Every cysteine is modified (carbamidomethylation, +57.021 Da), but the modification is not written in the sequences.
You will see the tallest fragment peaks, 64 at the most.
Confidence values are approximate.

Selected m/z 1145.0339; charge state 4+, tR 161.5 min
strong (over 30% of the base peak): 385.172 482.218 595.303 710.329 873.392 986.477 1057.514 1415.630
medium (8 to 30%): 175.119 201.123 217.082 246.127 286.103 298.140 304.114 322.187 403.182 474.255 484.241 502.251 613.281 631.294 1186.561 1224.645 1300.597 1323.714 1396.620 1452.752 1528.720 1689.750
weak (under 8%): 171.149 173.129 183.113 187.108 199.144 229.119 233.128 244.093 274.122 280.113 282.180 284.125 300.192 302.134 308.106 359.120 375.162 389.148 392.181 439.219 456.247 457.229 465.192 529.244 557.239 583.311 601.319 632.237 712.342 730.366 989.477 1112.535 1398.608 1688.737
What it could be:
- VSDTVVEPYNATLSVHQLVENTDETFCIDNEALYDICFR, probability 0.99
Mods: only the fixed ones
Chemical formula: C199H302N50O70S2
Calculated mass: 4576.1050 Da
Mass error: +0.3 ppm
Explained intensity: 88%
Bonds covered: 19 of 38
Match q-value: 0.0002
Neutral mass: 4576.106 Da
Stretches of unproven order: V1-S2, P8-F26
Ions assigned: y1 +R = 175.12, y2 +F = 322.19, y3 +C = 482.22, y4 +I = 595.30, y5 +D = 710.33, y6 +Y = 873.39, y7 +L = 986.48, y8 +A = 1057.51, y9 +E = 1186.56, y10 +N = 1300.60, y11 +D = 1415.63, y12 +I = 1528.72, y13 +C = 1688.74, b2 +VS = 187.11, b3 +D = 302.13, b4 +T = 403.18, b5 +V = 502.25, b6 +V = 601.32, b7 +E = 730.37, y3-NH3 = 465.19, y11-NH3 = 1398.61, b3-H2O = 284.13, b4-H2O = 385.17, b5-H2O = 484.24, b6-H2O = 583.31, a5 = 474.26, int VV-CO = 171.15, int TV-CO = 173.13, int TV-H2O = 183.11, int VV = 199.14, int TV = 201.12, int DT = 217.08, int VE = 229.12, int EN = 244.09, int CI-CO = 246.13, int CI = 274.12, int FC-CO = 280.11, int TVV-H2O = 282.18, int SDT-H2O = 286.10, int TVV = 300.19, int SDT = 304.11, int FC = 308.11, int DNE = 359.12, int CID = 389.15, int LYD = 392.18, int LVEN = 456.25, y13 isotope = 1689.75

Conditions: Recorded for this sample: organism: Carassius carassius. The protease used was trypsin. MS instrument: Q Exactive.